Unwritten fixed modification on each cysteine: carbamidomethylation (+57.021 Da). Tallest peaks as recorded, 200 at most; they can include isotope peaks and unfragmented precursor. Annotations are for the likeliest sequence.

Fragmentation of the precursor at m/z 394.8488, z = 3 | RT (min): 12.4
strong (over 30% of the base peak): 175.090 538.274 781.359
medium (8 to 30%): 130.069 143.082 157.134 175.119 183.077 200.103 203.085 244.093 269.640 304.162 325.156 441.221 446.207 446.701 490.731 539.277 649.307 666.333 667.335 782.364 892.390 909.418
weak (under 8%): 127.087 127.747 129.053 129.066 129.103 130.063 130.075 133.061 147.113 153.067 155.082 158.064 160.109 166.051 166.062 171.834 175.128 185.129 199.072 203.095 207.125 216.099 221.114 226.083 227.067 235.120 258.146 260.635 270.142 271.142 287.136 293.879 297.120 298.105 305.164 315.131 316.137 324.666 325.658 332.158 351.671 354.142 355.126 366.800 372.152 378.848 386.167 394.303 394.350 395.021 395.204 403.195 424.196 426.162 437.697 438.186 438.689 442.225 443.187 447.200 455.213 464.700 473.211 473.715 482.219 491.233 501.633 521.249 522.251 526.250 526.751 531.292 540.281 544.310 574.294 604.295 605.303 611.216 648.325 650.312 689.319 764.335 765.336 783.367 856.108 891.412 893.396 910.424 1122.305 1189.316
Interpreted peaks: 538.274 y4+, 781.359 y6+, 175.090 a2+, 666.333 y5+, 446.701 y7-NH3++, 175.119 y1+, 539.277 y4+ M+1, 203.085 b2+, 200.103 internal AQ, 782.364 y6+ M+1, 441.221 y3+, 325.156 y5-NH3++, 244.093 internal QD, 649.307 y5-NH3+, 446.207 y7-H2O++, 490.731 y8++, 304.162 y2+, 143.082 internal AA, 667.335 y5+ M+1, 892.390 y7-NH3+, 909.418 y7+, 269.640 y4++, 324.666 y5-H2O++, 315.131 internal AQD, 447.200 y7-NH3++ M+1, 764.335 y6-NH3+, 235.120 internal PH, 910.424 y7+ M+1, 526.250 y9++, 521.249 y4-NH3+, 455.213 y7++, 648.325 y5-H2O+, 271.142 internal AAQ, 424.196 y3-NH3+, 386.167 internal AAQD, 325.658 y5-NH3++ M+1, 491.233 y8++ M+1, 270.142 y4++ M+1, 765.336 y6-NH3+ M+1, 893.396 y7-NH3+ M+1, 372.152 internal QDQ, 540.281 y4+ M+2, 783.367 y6+ M+2, 650.312 y5-NH3+ M+1, 316.137 internal AQD M+1, 522.251 y4-NH3+ M+1, 442.225 y3+ M+1, 443.187 internal AQDQ, 482.219 y8-NH3++, 260.635 y4-H2O++, 207.125 internal PH-CO, 891.412 y7-H2O+, 305.164 y2+ M+1, 526.751 y9++ M+1, 287.136 y2-NH3+, 216.099 internal QD-CO, 221.114 y3++
ID: MAAQDQPHER
How sure: confident
Close rivals: -
Molecular formula: C47H75N17O17S | Share of listed intensity explained: 76% | Backbone bonds with an ion: 9 of 9 | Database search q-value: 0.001 | Species: Chlamydomonas reinhardtii | Measured neutral mass: 1181.525 Da

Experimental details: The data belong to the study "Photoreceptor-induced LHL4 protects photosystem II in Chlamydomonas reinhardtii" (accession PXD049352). The analysed material came from Chlamydomonas reinhardtii. Proteins were cut into peptides with trypsin. Data were collected on Orbitrap Exploris 480.